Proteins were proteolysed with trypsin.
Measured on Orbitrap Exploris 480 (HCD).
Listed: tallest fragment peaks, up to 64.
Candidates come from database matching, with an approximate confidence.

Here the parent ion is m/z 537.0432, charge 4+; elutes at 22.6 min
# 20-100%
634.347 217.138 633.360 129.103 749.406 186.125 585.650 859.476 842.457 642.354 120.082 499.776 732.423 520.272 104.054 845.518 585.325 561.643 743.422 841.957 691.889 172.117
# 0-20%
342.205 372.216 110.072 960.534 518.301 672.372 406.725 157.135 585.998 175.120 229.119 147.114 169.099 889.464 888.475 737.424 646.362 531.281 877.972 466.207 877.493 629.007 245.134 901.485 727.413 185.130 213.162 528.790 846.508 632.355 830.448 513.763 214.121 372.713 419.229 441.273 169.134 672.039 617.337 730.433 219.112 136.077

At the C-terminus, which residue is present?
Arginine, i.e. R.

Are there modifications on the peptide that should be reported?
Modifications to report: none.

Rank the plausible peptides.
MIFAGKDVGGLRPYQVTHR, secure, 99%

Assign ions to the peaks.
y17 3+ at 634.347, a2 at 217.138, y13 2+ at 749.406, y15 2+ isotope at 842.457, y11 2+ at 642.354, immonium F at 120.082, y8-NH3 2+ at 520.272, immonium M at 104.054, y9 2+ at 585.325, y15 3+ at 561.643, y15 2+ at 841.957, y12 2+ at 691.889, immonium H at 110.072, y18 3+ isotope at 672.372, y1 at 175.120, y16 2+ at 877.493, b2 at 245.134, y8 2+ at 528.790, y5 3+ at 214.121, y18 3+ at 672.039, immonium Y at 136.077

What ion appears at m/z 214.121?
What appears at m/z 214.121 is y5 3+, namely the last 5 residues (QVTHR), charge 3+.

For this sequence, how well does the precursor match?
The calculated m/z is 537.0401, so the error is +5.8 ppm.

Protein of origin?
ABC transporter (DEACI_0432, A0A8S0VVM5), residues 59 to 77.